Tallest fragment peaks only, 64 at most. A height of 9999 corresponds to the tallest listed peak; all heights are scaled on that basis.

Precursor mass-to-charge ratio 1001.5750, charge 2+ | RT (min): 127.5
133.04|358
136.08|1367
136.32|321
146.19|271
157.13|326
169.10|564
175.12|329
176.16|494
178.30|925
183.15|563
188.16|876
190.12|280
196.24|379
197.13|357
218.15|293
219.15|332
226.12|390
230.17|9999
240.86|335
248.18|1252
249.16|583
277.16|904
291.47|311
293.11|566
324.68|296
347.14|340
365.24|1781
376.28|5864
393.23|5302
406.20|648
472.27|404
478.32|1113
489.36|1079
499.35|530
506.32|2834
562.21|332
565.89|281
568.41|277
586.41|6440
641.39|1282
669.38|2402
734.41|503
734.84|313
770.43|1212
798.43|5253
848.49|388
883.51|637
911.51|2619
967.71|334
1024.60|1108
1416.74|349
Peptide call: (+229.16)-YLYELLYNDPIK(+229.16)
Probability: 99%
Chemical formula: C91[13C]8H150N16[15N]2O25; Calculated mass: 2001.1229 Da; Bonds covered: 9 of 11; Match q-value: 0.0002; From protein: Gamma-aminobutyric acid type B receptor subunit 1 (Gabbr1, Q9WV18); Protein positions: 227-238; Measured neutral mass: 2001.135 Da
Fragment ions:
| m/z | ion |
|---|---|
| 230.17 | tag ion |
| 586.41 | y3 |
| 376.28 | y1 |
| 393.23 | b1 |
| 798.43 | b4 |
| 506.32 | b2 |
| 911.51 | b5 |
| 669.38 | b3 |
| 365.24 | a1 |
| 136.08 | imm(Y) |
| 641.39 | a3 |
| 770.43 | a4 |
| 478.32 | a2 |
| 1024.60 | b6 |
| 489.36 | y2 |
| 277.16 | internal LY |
| 406.20 | internal LYE |
| 883.51 | a5 |
| 249.16 | internal LY-CO |
| 293.11 | internal YE |
| 1416.74 | b9 |
| 568.41 | y3-H2O |

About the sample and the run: Species sampled: Mus musculus. The peptides come from proteins digested with trypsin. Acquisition was done on Orbitrap Fusion Lumos.